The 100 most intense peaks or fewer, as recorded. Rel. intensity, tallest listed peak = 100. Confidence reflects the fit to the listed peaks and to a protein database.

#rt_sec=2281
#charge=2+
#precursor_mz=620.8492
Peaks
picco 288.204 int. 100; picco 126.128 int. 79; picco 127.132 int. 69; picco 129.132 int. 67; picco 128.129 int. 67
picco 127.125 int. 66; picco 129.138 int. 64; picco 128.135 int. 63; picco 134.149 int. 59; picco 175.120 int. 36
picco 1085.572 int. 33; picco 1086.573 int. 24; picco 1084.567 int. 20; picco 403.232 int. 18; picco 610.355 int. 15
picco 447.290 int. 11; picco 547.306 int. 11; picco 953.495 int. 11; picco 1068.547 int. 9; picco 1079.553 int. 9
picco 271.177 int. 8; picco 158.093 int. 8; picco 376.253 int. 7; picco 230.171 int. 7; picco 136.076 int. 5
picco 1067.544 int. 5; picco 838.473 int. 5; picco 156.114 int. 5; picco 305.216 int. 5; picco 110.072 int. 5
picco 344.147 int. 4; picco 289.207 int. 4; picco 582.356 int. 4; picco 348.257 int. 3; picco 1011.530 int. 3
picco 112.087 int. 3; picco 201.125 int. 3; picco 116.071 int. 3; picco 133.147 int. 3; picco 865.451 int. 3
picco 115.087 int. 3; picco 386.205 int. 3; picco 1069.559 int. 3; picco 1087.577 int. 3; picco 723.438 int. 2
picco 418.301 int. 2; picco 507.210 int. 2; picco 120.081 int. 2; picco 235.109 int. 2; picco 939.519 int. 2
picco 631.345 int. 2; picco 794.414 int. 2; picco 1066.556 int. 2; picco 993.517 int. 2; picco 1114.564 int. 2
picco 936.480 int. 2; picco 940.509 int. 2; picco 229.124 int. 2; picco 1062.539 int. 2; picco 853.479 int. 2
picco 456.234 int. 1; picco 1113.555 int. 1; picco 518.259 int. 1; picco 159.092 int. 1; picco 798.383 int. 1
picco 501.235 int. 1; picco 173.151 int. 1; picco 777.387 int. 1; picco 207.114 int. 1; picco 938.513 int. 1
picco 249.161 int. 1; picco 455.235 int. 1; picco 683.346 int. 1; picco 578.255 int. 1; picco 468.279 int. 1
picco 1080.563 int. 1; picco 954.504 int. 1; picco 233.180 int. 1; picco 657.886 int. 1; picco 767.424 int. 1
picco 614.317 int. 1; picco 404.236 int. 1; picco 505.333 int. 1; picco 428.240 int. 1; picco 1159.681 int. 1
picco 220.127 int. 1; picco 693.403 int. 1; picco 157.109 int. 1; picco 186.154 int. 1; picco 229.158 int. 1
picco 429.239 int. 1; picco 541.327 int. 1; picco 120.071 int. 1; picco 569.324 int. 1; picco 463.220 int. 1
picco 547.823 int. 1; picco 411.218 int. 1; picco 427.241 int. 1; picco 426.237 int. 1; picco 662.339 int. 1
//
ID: (+304.21)-AAYLDDLR (confidence 0.99)
Mods: a TMTpro tag on the N-terminus
Calculated monoisotopic mass: 1239.6784 Da
Error: +4.4 ppm
Explained intensity: 80%
Bonds covered: 7 of 7
Measured neutral mass: 1239.684 Da
Order taken from the database: none
Annotation: 288.204 y2, 126.128 reporter ion, 127.132 reporter ion, 129.132 reporter ion, 128.129 reporter ion, 127.125 reporter ion, 129.138 reporter ion, 128.135 reporter ion, 134.149 reporter ion, 175.120 y1, 403.232 y3, 610.355 b3, 447.290 b2, 953.495 b6, 271.177 y2-NH3, 158.093 y1-NH3, 376.253 b1, 136.076 Imm-Y, 838.473 b5, 305.216 whole tag, 344.147 int(LDD), 289.207 y2 isotope, 582.356 a3, 348.257 a1, 112.087 Imm-R-NH3, 133.147 reporter ion, 865.451 y7, 386.205 y3-NH3, 723.438 b4, 507.210 int(YLDD), 235.109 int(AY), 631.345 y5, 794.414 y6, 518.259 y4, 501.235 y4-NH3, 777.387 y6-NH3, 207.114 int(AY-CO), 954.504 b6 isotope, 614.317 y5-NH3, 404.236 y3 isotope, 157.109 y1-H2O, 463.220 int(AYLD)

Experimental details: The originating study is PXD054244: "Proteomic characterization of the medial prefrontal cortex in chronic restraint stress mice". The sample analysed here came from Mus musculus. Recorded for this sample: material: medial prefrontal cortex. Enzyme used for proteolysis: trypsin. Analysis was carried out on Orbitrap Fusion Lumos.